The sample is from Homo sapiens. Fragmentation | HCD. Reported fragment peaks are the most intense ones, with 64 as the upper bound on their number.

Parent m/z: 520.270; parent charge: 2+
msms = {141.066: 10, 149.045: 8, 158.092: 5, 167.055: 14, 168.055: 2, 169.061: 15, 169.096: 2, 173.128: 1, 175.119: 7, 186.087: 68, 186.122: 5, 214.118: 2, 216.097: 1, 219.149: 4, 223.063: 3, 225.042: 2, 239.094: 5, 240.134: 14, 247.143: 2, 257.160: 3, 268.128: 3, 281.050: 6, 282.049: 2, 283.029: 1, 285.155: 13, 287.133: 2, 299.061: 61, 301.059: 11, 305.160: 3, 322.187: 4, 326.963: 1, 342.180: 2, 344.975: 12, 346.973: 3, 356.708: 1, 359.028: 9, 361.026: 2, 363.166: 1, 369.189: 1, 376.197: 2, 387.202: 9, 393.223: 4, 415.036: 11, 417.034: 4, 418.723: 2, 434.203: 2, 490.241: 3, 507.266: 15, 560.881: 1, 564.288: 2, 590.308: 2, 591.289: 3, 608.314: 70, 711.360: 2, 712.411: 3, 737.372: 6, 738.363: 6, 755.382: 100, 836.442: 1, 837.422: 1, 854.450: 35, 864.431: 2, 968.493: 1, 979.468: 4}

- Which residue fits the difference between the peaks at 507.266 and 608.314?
  They sit 101.048 apart, and that matches threonine (T) (residue mass 101.048).

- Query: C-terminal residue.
  Arginine [R].

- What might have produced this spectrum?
  ANVFTNAFR
Posterior probability: 99%

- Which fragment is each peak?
  175.119 y1 +R
322.187 y2 +F
393.223 y3 +A
507.266 y4 +N
608.314 y5 +T
755.382 y6 +F
854.450 y7 +V
968.493 y8 +N
186.087 b2 +AN
285.155 b3 +V
305.160 y2-17
376.197 y3-17
490.241 y4-17
590.308 y5-18
591.289 y5-17
737.372 y6-18
369.189 y6-18^2
836.442 y7-18
837.422 y7-17
418.723 y7-18^2
169.061 b2-17
268.128 b3-17
158.092 a2
257.160 a3
186.122 internal-NV-28
214.118 internal-NV
216.097 internal-TN
219.149 internal-VF-28
247.143 internal-VF
287.133 internal-TNA
363.166 internal-FTN
434.203 internal-FTNA

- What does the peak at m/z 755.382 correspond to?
  m/z 755.382 corresponds to y6, i.e. the last 6 residues (FTNAFR), charge 1+.

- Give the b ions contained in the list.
  b2 and b3.